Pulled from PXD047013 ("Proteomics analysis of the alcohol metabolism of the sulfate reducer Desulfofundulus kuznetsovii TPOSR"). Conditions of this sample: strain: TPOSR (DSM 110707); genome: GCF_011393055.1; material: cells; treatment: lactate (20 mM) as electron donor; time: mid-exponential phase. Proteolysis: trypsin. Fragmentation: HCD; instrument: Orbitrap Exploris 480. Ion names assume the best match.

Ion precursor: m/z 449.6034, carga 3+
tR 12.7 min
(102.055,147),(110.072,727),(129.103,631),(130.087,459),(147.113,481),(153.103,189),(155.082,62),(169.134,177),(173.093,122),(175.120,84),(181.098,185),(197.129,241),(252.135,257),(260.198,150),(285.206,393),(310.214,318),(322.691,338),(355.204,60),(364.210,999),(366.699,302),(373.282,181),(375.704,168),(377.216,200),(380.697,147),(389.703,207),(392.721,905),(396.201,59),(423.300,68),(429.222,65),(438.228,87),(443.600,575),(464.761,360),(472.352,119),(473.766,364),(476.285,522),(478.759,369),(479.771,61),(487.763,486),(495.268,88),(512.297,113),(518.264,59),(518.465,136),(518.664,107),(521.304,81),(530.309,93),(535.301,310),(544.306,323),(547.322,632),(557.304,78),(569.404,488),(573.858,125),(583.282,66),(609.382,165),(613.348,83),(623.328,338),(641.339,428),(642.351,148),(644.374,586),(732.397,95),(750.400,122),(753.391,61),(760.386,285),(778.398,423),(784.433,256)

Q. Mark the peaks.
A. 147.113 [y1+]; 260.198 [y2+]; 373.282 [y3+]; 472.352 [y4+]; 569.404 [y5+]; 285.206 [y5++]; 573.858 [y10++]; 609.382 [y11++]; 641.339 [b6+]; 778.398 [b7+]; 389.703 [b7++]; 438.228 [b8++]; 487.763 [b9++]; 544.306 [b10++]; 129.103 [y1-H2O+]; 130.087 [y1-NH3+]; 396.201 [b4-H2O+]; 495.268 [b5-H2O+]; 623.328 [b6-H2O+]; 760.386 [b7-H2O+]; 380.697 [b7-H2O++]; 429.222 [b8-H2O++]; 478.759 [b9-H2O++]; 535.301 [b10-H2O++]; 102.055 [a1+]; 173.093 [a2+]; 613.348 [a6+]; 750.400 [a7+]; 443.600 [parent-H2O+++]; 169.134 [internal PV-CO]; 197.129 [internal PV]; 310.214 [internal PVL]; 423.300 [internal PVLL]; 110.072 [Imm-H]

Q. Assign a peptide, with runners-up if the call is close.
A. EAGRVQHPVLLK (99%)